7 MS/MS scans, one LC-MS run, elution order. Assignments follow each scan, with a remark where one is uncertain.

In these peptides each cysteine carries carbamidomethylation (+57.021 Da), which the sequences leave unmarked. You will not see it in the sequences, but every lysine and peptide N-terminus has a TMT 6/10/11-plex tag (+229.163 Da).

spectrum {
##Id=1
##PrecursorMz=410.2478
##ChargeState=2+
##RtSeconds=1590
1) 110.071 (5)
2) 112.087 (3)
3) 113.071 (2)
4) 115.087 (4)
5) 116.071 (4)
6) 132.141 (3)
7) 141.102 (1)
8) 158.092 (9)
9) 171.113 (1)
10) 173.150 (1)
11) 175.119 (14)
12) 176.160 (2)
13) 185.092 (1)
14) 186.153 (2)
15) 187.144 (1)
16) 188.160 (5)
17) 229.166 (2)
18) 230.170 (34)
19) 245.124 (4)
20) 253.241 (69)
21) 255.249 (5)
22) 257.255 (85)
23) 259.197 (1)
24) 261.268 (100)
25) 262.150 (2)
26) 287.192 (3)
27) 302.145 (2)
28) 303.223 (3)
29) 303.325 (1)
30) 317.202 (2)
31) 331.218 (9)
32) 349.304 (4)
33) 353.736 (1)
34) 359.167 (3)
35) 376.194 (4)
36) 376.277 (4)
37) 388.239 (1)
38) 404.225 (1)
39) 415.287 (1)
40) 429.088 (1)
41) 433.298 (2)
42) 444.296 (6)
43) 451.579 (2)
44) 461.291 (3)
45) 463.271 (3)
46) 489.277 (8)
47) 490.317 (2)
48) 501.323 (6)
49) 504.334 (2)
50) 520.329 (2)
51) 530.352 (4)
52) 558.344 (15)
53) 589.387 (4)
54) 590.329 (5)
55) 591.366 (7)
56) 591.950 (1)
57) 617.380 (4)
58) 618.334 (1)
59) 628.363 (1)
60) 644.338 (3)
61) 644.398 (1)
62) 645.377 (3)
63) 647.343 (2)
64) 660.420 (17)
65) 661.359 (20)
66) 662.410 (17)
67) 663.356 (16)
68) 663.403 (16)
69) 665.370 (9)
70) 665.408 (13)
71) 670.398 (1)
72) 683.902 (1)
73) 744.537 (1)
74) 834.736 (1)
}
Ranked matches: no reliable match

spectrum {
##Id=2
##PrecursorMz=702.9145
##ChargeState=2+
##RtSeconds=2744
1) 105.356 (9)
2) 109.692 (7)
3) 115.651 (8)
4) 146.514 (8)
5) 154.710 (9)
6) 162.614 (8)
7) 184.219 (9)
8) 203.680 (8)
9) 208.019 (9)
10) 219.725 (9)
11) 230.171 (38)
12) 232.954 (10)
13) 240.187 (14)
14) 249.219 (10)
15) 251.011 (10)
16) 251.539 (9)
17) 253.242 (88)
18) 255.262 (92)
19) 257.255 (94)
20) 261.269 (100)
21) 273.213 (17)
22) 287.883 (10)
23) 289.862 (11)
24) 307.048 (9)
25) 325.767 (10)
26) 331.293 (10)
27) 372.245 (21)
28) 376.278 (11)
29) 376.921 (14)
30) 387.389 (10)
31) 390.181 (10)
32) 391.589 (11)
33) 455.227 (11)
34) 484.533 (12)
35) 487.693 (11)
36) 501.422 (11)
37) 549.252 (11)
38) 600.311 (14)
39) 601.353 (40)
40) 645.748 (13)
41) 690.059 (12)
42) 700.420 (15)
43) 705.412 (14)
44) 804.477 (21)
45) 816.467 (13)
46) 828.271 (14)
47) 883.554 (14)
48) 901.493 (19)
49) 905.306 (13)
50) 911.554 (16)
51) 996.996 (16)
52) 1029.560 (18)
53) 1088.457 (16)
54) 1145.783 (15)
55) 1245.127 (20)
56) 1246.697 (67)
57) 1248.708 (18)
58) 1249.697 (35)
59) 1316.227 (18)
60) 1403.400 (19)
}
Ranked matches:
  AATQVSNQK [0.70]
Ions assigned: intact tag 230.171 | a(1)+ 273.213 | b(2)+ 372.245 | y(1)+ 376.278 | b(4)+ 601.353 | b(5)+ 700.420 | y(4)+ 705.412 | y(5)+ 804.477 | b(7)+ 901.493 | b(8)+ 1029.560

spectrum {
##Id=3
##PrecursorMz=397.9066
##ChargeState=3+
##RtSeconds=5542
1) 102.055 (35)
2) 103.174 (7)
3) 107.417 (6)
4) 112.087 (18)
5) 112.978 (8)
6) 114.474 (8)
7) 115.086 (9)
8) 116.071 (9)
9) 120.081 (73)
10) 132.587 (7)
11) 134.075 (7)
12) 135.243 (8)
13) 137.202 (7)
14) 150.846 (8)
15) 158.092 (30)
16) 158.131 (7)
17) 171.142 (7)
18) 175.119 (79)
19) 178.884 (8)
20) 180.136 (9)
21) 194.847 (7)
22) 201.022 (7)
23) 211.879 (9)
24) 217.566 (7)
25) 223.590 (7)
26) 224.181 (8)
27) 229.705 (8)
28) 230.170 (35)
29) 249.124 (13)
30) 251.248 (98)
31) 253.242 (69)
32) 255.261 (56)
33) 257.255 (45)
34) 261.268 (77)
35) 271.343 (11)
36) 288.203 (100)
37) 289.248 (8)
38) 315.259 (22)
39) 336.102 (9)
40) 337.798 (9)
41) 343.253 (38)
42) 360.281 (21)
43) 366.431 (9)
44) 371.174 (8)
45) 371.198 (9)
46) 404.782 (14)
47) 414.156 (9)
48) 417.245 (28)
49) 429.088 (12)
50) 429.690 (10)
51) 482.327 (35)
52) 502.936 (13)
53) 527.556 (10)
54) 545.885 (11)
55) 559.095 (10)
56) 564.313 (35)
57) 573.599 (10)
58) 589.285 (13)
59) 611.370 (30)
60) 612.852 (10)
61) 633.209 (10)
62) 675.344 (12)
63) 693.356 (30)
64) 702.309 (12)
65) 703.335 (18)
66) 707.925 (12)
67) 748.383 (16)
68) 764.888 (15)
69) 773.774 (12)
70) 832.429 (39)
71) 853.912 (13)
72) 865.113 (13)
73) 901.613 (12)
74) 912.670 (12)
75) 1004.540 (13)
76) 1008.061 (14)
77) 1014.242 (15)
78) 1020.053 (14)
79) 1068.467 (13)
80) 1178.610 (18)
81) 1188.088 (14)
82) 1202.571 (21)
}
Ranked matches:
  LREFELR [0.98]
Ions assigned: imm E 102.055 | imm R-NH3 112.087 | imm F 120.081 | y(1)-NH3+ 158.092 | y(1)+ 175.119 | intact tag 230.170 | y(2)+ 288.203 | a(1)+ 315.259 | b(1)+ 343.253 | y(3)+ 417.245 | b(2)-NH3+ 482.327 | y(4)+ 564.313 | b(3)-NH3+ 611.370 | y(5)-H2O+ 675.344 | y(5)+ 693.356 | y(6)-NH3+ 832.429

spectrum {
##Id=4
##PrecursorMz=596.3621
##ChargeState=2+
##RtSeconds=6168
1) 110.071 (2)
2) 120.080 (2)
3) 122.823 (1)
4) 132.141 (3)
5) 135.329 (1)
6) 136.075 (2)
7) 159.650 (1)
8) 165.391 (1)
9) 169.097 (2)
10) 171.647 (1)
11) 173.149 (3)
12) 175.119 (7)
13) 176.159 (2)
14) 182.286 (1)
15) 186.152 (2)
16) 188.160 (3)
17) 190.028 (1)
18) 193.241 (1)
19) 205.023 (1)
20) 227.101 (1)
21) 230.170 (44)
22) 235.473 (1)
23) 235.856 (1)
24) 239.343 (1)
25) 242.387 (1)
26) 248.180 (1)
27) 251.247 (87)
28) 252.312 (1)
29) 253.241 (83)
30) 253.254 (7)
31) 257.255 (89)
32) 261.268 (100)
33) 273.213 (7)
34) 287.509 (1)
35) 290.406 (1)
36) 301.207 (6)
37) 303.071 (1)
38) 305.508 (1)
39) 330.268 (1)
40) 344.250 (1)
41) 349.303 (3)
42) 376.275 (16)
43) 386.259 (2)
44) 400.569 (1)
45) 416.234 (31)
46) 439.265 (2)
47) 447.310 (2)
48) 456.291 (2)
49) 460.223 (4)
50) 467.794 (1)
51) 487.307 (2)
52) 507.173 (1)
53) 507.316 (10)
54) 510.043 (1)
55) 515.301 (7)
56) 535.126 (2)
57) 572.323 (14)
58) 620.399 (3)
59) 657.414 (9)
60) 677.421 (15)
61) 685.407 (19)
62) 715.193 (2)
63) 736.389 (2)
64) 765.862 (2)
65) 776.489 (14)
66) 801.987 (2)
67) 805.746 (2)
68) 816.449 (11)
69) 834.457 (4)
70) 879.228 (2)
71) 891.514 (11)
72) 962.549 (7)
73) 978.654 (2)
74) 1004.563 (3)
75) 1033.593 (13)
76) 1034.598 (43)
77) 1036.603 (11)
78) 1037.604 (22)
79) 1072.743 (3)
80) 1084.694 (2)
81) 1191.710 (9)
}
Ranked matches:
  ADVGLMK [0.90]
Ions assigned: intact tag 230.170 | a(1)+ 273.213 | b(1)+ 301.207 | y(1)+ 376.275 | b(2)+ 416.234 | a(3)+ 487.307 | y(2)+ 507.316 | b(3)+ 515.301 | b(4)+ 572.323 | y(3)+ 620.399 | a(5)+ 657.414 | y(4)+ 677.421 | b(5)+ 685.407 | y(5)+ 776.489 | b(6)+ 816.449 | y(6)+ 891.514 | parent+ 1191.710

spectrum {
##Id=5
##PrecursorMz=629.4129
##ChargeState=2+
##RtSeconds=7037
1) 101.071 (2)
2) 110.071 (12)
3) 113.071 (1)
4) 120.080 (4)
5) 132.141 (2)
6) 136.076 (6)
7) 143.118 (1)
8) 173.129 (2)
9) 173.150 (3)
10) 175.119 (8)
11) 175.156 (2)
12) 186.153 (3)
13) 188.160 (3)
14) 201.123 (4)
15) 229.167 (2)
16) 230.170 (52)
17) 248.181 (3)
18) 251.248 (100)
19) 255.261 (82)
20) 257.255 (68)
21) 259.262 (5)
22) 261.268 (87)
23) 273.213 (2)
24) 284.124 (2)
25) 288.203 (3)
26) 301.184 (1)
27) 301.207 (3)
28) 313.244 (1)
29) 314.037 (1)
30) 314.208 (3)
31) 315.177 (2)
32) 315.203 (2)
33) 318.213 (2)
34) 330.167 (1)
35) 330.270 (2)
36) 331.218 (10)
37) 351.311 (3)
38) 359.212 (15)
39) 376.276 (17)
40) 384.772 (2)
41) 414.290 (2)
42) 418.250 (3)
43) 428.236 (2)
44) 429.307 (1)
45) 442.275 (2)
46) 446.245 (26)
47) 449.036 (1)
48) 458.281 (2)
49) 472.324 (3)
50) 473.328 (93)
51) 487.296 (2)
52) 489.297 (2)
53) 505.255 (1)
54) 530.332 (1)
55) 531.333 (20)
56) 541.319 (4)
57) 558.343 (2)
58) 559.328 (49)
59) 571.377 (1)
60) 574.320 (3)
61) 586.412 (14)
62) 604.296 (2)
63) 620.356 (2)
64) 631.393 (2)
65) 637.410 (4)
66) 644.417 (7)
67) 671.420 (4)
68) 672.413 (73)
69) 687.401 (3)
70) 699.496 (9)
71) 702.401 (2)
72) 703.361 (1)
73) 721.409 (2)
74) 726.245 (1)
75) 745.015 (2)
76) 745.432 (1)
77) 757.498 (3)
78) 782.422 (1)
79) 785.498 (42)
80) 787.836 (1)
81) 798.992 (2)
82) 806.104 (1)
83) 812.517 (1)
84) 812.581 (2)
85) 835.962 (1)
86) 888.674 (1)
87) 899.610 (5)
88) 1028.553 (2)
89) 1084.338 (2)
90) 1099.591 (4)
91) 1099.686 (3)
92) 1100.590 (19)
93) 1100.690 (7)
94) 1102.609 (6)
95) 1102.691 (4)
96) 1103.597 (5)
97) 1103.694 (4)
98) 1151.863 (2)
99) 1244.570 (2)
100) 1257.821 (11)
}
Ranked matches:
  ESIIIPK [0.90]
Ions assigned: intact tag 230.170 | int(SII) 314.208 | a(1)+ 331.218 | b(1)+ 359.212 | y(1)+ 376.276 | a(2)+ 418.250 | b(2)-H2O+ 428.236 | b(2)+ 446.245 | y(2)+ 473.328 | a(3)+ 531.333 | b(3)-H2O+ 541.319 | b(3)+ 559.328 | y(3)+ 586.412 | a(4)+ 644.417 | b(4)+ 672.413 | y(4)+ 699.496 | a(5)+ 757.498 | b(5)+ 785.498 | y(5)+ 812.581 | y(6)+ 899.610 | parent+ 1257.821

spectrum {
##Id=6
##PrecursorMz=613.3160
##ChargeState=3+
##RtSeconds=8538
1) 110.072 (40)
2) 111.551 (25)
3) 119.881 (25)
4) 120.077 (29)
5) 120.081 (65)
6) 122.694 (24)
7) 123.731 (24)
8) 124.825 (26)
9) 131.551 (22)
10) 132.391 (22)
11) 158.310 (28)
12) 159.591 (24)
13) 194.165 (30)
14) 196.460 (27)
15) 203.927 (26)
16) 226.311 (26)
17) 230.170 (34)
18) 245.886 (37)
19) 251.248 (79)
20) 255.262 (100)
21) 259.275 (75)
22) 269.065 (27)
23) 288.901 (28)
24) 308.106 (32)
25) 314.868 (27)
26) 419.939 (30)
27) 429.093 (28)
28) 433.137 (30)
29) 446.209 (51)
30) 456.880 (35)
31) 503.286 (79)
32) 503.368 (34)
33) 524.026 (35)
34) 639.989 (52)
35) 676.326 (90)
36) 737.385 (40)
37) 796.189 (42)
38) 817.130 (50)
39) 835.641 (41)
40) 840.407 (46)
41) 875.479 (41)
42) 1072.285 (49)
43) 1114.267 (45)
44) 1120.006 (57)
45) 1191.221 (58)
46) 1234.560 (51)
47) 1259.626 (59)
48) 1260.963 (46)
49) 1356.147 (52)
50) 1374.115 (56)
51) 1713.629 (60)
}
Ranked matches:
  LCFSPNTISEVGER [0.60]
Ions assigned: imm F 120.081 | intact tag 230.170 | b(2)+ 503.286 | y(6)+ 676.326 | b(4)+ 737.385

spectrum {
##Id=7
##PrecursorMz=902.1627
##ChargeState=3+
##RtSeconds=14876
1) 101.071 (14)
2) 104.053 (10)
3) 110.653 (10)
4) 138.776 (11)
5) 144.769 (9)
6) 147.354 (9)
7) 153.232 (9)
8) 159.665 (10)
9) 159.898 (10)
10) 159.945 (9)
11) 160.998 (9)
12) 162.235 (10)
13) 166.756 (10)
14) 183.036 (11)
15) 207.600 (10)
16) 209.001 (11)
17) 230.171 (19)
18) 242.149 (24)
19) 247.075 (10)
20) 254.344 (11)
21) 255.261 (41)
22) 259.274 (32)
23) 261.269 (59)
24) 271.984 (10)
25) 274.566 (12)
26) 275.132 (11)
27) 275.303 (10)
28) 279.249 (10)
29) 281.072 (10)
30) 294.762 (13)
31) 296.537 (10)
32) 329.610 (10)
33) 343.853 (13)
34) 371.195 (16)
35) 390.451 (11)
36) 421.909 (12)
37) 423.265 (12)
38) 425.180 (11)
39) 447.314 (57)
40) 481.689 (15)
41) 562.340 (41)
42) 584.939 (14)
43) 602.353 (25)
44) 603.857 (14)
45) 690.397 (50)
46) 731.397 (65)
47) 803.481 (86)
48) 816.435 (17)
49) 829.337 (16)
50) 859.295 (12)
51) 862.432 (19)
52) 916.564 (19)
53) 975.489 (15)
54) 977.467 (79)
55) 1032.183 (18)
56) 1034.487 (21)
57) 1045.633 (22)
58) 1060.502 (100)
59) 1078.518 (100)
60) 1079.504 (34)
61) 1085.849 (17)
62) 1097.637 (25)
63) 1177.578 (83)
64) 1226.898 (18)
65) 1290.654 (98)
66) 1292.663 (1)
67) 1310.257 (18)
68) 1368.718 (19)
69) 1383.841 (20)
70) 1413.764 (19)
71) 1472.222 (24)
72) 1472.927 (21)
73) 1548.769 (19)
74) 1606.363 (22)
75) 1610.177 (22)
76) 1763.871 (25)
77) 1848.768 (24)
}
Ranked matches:
  LQMEMDTVLQELQILQDAK [0.99]
Ions assigned: imm Q 101.071 | imm M 104.053 | intact tag 230.171 | int(LQ) 242.149 | int(MD) 247.075 | int(LQE) 371.195 | y(2)+ 447.314 | y(3)+ 562.340 | b(3)+ 602.353 | y(4)+ 690.397 | b(4)+ 731.397 | y(5)+ 803.481 | b(5)+ 862.432 | y(6)+ 916.564 | b(6)+ 977.467 | b(7)-H2O+ 1060.502 | b(7)+ 1078.518 | b(8)+ 1177.578 | b(9)+ 1290.654

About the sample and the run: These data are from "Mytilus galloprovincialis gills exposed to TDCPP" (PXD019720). Derived from Mytilus galloprovincialis. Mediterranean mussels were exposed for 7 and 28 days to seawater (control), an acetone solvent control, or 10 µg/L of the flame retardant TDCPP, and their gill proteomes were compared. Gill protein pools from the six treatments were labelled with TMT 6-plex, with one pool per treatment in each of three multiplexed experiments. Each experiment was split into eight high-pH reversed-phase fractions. Sample conditions: run type: fraction series; material: gills; mixed conditions: control, solvent control (acetone) and TDCPP 10 µg/L at 7 and 28 days; extract: high pH reversed-phase peptide fraction; fraction: fraction 5. The peptides come from proteins digested with trypsin. The peptides were measured on LTQ Orbitrap Elite.